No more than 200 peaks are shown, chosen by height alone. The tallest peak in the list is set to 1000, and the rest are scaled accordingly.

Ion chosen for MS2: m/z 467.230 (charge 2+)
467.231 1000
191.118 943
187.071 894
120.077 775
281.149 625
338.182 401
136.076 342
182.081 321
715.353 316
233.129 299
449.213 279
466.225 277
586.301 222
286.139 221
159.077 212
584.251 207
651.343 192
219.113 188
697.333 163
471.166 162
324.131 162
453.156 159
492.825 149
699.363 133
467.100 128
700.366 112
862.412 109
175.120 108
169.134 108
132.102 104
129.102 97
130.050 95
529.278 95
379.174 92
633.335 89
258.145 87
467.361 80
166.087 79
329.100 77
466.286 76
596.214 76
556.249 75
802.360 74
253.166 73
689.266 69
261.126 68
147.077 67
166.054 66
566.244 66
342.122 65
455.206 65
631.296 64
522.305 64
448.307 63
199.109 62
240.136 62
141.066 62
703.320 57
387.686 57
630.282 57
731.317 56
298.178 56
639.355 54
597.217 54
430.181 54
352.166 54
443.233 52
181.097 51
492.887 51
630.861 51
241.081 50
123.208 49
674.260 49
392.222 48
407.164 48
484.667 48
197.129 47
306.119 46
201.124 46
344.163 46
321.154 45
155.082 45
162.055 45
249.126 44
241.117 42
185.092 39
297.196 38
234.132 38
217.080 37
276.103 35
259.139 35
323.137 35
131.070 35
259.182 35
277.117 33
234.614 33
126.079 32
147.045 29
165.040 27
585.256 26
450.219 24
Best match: AFEGHM[Oxidation]LL, 0.99
Elemental formula: C42H64N10O12S; Monoisotopic mass: 932.4426 Da; Backbone bonds with an ion: 7 of 7; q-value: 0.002; Protein's organism: Homo sapiens; Neutral mass: 932.445 Da
Identified fragments:
132.102 y1
392.222 y3
529.278 y4
586.301 y5
715.353 y6
862.412 y7
219.113 b2
689.266 b6
802.360 b7
522.305 y5-CH4SO
651.343 y6-CH4SO
697.333 y6-H2O
191.118 a2
467.231 precursor++
306.119 internal-EGH-H2O
324.131 internal-EGH
342.122 internal-GHM[Oxidation]
455.206 internal-GHM[Oxidation]L
471.166 internal-EGHM[Oxidation]

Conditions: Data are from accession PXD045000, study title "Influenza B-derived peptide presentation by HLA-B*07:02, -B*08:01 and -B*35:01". Sample source (organism): Homo sapiens. The spectra come from peptides that were not subjected to protease digestion. Measurements were performed with Q Exactive as the instrument.